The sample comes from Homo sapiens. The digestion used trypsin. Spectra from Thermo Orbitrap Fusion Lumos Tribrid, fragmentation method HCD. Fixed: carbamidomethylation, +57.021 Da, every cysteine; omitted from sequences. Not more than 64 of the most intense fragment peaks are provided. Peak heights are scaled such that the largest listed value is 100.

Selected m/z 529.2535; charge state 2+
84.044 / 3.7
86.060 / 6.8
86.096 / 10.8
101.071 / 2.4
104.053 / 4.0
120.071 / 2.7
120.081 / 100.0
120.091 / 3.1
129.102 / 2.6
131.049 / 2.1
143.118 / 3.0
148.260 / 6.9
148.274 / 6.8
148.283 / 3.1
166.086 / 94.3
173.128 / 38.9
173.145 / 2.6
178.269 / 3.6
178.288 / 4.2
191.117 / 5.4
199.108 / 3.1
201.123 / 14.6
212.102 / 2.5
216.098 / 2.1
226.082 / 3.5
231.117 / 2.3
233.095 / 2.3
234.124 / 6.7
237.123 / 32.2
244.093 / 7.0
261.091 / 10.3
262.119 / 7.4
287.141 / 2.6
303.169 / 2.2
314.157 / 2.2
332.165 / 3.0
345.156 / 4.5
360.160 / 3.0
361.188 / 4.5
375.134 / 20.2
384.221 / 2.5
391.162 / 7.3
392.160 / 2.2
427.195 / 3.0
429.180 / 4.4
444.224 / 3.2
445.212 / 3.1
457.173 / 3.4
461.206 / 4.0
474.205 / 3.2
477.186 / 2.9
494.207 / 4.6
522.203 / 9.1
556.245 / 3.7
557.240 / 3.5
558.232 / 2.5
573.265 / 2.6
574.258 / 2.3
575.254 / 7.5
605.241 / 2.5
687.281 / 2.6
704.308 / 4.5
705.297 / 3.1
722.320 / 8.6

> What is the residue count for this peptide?
9 residues long.

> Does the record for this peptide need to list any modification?
No.

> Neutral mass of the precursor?
1056.492 Da, which is the difference m/z − 1.00728 multiplied by 2.

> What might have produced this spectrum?
TVMENFVAF
Conf.: confident
Other contenders: none

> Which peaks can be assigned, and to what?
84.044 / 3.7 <immonium E-18>
86.060 / 6.8 <n/a>
86.096 / 10.8 <n/a>
101.071 / 2.4 <n/a>
104.053 / 4.0 <immonium M>
120.071 / 2.7 <n/a>
120.081 / 100.0 <immonium F>
120.091 / 3.1 <n/a>
129.102 / 2.6 <n/a>
131.049 / 2.1 <n/a>
143.118 / 3.0 <n/a>
148.260 / 6.9 <n/a>
148.274 / 6.8 <n/a>
148.283 / 3.1 <n/a>
166.086 / 94.3 <y1>
173.128 / 38.9 <a2>
173.145 / 2.6 <n/a>
178.269 / 3.6 <n/a>
178.288 / 4.2 <n/a>
191.117 / 5.4 <n/a>
199.108 / 3.1 <n/a>
201.123 / 14.6 <b2>
212.102 / 2.5 <n/a>
216.098 / 2.1 <int(EN-28)>
226.082 / 3.5 <int(EN-18)>
231.117 / 2.3 <int(VM)>
233.095 / 2.3 <int(ME-28)>
234.124 / 6.7 <int(NF-28)>
237.123 / 32.2 <y2>
244.093 / 7.0 <int(EN)>
261.091 / 10.3 <int(ME)>
262.119 / 7.4 <int(NF)>
287.141 / 2.6 <n/a>
303.169 / 2.2 <n/a>
314.157 / 2.2 <b3-18>
332.165 / 3.0 <b3>
345.156 / 4.5 <n/a>
360.160 / 3.0 <int(VME)>
361.188 / 4.5 <int(NFV)>
375.134 / 20.2 <int(MEN)>
384.221 / 2.5 <n/a>
391.162 / 7.3 <int(ENF)>
392.160 / 2.2 <n/a>
427.195 / 3.0 <n/a>
429.180 / 4.4 <n/a>
444.224 / 3.2 <n/a>
445.212 / 3.1 <n/a>
457.173 / 3.4 <n/a>
461.206 / 4.0 <b4>
474.205 / 3.2 <int(VMEN)>
477.186 / 2.9 <n/a>
494.207 / 4.6 <n/a>
522.203 / 9.1 <int(MENF)>
556.245 / 3.7 <n/a>
557.240 / 3.5 <b5-18>
558.232 / 2.5 <n/a>
573.265 / 2.6 <n/a>
574.258 / 2.3 <n/a>
575.254 / 7.5 <b5>
605.241 / 2.5 <n/a>
687.281 / 2.6 <n/a>
704.308 / 4.5 <b6-18>
705.297 / 3.1 <b6-17>
722.320 / 8.6 <b6>

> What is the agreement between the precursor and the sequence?
The deviation from the calculated m/z of 529.2548 is -2.4 ppm.

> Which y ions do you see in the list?
y1 and y2.

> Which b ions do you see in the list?
b2, b3, b4, b5 and b6.

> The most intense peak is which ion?
m/z 120.081, ion immonium F, the immonium ion of phenylalanine.